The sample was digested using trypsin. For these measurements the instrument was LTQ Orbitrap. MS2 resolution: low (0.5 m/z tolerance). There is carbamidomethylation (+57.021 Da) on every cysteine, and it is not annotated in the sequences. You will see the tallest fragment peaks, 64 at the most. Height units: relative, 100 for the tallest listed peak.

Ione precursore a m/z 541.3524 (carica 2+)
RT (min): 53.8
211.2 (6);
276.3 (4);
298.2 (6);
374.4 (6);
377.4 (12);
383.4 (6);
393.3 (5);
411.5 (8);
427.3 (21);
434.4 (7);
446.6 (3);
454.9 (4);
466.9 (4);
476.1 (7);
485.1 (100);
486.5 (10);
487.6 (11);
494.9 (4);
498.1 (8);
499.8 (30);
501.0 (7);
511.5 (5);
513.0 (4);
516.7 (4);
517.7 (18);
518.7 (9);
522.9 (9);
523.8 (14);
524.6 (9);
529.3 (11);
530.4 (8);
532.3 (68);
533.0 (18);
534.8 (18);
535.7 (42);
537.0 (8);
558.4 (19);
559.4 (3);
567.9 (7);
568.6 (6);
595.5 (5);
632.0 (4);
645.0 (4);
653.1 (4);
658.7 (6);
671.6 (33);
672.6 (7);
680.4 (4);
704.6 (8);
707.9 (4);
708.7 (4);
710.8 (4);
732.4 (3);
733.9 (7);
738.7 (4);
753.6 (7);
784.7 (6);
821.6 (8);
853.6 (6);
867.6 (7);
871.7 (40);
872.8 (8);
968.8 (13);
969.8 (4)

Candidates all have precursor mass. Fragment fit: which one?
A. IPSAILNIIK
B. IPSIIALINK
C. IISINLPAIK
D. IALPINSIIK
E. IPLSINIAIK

Select B (IPSIIALINK). The b and y ions that match come to 8 for A, 15 for B, 3 for C, 4 for D and 8 for E.

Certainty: firm
Matched peaks: y9++ (485.1), precursor-H2O++ (532.3), y8 (871.7), y6 (671.6), y5 (558.4), y9 (968.8), y4 (487.6), b4 (411.5), y8 M+1 (872.8), b8 (821.6), y6 M+1 (672.6), y7 (784.7), y8-H2O (853.6), y3 (374.4), a4 (383.4), b2 (211.2), b6 (595.5), y9 M+1 (969.8), y5 M+1 (559.4)